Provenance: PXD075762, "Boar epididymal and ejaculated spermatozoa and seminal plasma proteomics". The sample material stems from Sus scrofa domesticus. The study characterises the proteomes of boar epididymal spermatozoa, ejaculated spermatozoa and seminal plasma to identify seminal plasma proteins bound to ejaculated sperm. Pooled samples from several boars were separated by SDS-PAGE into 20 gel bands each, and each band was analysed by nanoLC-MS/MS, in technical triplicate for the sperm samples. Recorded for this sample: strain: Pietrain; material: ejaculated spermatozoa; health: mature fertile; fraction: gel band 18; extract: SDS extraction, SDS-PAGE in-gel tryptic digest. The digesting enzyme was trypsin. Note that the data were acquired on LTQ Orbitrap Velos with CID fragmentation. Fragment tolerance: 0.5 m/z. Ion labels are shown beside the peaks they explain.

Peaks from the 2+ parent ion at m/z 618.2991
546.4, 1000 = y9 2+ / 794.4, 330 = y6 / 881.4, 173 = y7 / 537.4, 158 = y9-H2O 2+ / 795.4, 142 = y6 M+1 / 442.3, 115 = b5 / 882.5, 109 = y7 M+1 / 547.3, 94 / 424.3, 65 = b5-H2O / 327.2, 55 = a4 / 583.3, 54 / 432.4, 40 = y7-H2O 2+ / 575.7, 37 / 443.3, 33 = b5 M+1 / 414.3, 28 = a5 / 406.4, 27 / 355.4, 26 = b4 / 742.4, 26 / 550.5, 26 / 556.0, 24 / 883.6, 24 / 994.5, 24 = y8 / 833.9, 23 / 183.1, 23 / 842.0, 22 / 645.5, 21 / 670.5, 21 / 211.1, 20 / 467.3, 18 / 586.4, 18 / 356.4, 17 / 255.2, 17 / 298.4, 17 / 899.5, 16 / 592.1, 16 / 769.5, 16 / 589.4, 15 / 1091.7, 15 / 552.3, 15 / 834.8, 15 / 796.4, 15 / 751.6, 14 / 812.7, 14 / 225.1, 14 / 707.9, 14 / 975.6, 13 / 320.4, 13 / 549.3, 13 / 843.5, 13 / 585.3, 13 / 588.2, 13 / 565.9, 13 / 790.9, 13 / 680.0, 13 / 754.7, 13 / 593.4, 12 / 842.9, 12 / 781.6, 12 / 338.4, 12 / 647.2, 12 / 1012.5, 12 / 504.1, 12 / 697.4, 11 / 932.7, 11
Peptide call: GSPLSPTEYER - very high, 99%
Modified residues: none; Formula: C53H82N14O20; Error: +0.5 ppm; Bond coverage: 4 of 10; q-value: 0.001; Observed mass: 1234.584 Da; Residues whose order the peaks leave open: G1-S2, P6-R11